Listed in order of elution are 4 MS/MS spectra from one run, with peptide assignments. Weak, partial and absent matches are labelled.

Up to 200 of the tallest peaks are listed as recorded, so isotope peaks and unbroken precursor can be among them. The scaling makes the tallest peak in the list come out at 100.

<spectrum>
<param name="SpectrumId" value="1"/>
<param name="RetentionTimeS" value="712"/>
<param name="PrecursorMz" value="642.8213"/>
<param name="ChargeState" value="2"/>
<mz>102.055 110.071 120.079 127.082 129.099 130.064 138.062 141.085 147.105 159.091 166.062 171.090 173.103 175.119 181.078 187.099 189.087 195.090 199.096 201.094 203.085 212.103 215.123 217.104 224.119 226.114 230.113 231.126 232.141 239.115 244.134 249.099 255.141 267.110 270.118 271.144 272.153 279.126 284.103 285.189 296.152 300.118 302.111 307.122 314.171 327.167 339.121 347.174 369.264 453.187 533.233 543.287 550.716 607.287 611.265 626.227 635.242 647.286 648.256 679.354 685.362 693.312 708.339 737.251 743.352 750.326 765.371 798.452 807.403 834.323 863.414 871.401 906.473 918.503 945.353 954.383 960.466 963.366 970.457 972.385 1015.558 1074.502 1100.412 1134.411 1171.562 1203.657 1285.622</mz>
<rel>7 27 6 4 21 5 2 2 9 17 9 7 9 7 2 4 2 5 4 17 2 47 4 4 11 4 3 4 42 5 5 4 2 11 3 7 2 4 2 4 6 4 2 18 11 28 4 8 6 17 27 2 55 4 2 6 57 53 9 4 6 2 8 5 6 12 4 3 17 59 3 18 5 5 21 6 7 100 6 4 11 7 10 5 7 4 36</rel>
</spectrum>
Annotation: Imm-E = 102.055; y1+ = 175.119; y2-NH3+ = 255.141; b3+ = 314.171; y5-CH4SO+ = 543.287; y5+ = 607.287; y6+ = 708.339; y7-CH4SO+ = 807.403; y7+ = 871.401; y8-CH4SO+ = 906.473; y8+ = 970.457
Likeliest peptide: AELVYTSTM(+15.99)PR with an M+1 precursor (very low, 30%); else AELVYTSTMP(+15.99)R with an M+1 precursor (very low, 5%)
The site of the modification is ambiguous.
Measured neutral mass: 1283.628 Da (M+1 peak)

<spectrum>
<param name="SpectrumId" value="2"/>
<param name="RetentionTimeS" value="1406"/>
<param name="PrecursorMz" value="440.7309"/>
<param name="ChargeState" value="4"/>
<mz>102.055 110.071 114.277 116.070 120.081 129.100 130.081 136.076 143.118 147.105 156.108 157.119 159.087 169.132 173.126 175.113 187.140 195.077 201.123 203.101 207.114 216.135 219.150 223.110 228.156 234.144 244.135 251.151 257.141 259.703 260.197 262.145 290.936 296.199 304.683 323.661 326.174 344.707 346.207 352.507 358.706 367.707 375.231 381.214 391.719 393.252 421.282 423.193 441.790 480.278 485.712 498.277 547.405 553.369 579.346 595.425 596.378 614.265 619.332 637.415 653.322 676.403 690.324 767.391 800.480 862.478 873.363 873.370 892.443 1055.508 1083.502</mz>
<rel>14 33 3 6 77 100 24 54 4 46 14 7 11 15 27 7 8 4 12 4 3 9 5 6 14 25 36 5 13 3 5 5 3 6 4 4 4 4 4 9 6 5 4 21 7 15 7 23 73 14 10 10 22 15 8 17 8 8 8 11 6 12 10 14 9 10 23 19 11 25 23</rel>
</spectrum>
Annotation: Imm-H = 110.071; Imm-F = 120.081; Imm-Y = 136.076; y2-H2O+ = 216.135; a2+ = 223.110; y2+ = 234.144; int PVV = 296.199; y3+ = 381.214; y4+ = 480.278; b8++ = 485.712; y5+ = 579.346; y6+ = 676.403; b7+ = 873.363; a9+ = 1055.508; b9+ = 1083.502
Likeliest peptide: YSAHNYHPLPVVFSK with an M+1 precursor (very high, 99%)
Monoisotopic mass: 1757.8889 Da
Measured neutral mass: 1758.894 Da (M+1 peak)

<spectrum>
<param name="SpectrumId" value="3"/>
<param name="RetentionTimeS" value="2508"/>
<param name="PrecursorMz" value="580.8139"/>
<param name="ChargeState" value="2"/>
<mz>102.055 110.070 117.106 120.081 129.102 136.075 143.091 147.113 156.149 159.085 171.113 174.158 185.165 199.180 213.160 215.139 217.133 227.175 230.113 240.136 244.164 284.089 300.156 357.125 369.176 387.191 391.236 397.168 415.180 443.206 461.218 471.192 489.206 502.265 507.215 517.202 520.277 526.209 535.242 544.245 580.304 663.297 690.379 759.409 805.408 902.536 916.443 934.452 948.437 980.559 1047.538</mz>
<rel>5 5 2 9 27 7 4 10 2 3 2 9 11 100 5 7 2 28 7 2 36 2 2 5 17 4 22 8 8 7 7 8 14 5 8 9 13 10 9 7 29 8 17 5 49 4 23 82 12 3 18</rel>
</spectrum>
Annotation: Imm-E = 102.055; Imm-F = 120.081; y1-H2O+ = 129.102; y1+ = 147.113; int GI = 171.113; a2+ = 199.180; b2+ = 227.175; y2+ = 244.164; int GIE = 300.156; y3+ = 391.236; int LEN(+0.98)G = 415.180; y4-H2O+ = 502.265; y4+ = 520.277; y6+ = 690.379; y7+ = 805.408; y8-H2O+ = 916.443; y8+ = 934.452; y9+ = 1047.538
Likeliest peptide: LLEN(+0.98)GIEFPK (very high, 99%)
Monoisotopic mass: 1159.6125 Da
Measured neutral mass: 1159.613 Da

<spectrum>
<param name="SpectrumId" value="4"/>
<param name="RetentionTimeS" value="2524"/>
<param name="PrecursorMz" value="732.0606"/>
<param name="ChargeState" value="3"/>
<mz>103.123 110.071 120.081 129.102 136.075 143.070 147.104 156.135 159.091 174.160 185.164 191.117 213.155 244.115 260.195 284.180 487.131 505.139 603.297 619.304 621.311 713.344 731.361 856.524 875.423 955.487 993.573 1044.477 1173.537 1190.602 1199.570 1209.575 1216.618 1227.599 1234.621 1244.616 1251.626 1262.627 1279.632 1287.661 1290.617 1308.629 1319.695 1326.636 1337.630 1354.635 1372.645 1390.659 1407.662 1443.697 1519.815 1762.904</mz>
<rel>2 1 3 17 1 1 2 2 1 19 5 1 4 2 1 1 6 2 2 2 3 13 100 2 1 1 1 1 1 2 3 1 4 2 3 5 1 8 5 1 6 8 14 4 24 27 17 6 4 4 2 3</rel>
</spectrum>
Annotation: Imm-H = 110.071; Imm-F = 120.081; y1-H2O+ = 129.102; a2+ = 185.164; b2+ = 213.155; y2+ = 260.195; y8+ = 856.524; b8+ = 875.423; y17++ = 955.487; y9+ = 993.573; b12+ = 1337.630; y14+ = 1519.815; y16+ = 1762.904
Likeliest peptide: VLAFNESNPDLHGQLVAQLK with an M+1 precursor (high, 85%)
Monoisotopic mass: 2192.1590 Da
Measured neutral mass: 2193.160 Da (M+1 peak)

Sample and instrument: Proteolysis was carried out with trypsin.